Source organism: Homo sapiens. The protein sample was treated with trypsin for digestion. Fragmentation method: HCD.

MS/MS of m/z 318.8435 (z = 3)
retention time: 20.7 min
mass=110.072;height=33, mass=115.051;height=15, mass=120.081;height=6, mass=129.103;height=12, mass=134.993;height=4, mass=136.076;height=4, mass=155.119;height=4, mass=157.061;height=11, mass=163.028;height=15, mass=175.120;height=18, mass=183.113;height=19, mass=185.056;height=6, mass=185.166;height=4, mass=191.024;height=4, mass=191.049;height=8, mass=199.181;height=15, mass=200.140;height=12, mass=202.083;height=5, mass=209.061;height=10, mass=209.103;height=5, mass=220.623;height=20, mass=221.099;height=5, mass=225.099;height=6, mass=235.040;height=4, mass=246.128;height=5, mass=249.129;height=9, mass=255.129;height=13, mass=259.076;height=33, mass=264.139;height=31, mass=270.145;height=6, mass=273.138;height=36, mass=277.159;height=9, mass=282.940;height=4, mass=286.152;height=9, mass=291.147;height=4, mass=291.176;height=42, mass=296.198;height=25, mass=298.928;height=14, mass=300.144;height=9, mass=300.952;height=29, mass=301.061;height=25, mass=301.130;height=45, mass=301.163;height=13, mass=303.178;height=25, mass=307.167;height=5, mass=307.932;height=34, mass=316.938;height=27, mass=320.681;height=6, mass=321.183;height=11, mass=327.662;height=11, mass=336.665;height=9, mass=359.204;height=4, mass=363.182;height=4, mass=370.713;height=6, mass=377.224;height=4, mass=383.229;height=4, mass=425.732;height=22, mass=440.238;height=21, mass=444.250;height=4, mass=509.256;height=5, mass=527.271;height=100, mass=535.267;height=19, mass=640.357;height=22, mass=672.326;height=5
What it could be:
#1 SNLISHQR (high, 90%)
#2 SNLLSHQR (very low, 10%)
These differ only by I and L, which have the same mass.
Modifications: none | Explained intensity: 34% | Backbone bonds with an ion: 6 of 7 | Neutral mass: 953.509 Da
Marked peaks (first sequence): 110.072 imm H, 175.120 y(1)+, 185.056 b(2)-NH3+, 202.083 b(2)+, 220.623 y(3)++, 264.139 y(4)++, 286.152 y(2)-NH3+, 303.178 y(2)+, 320.681 y(5)++, 377.224 y(6)++, 425.732 y(7)-NH3++, 440.238 y(3)+, 509.256 y(4)-H2O+, 527.271 y(4)+, 640.357 y(5)+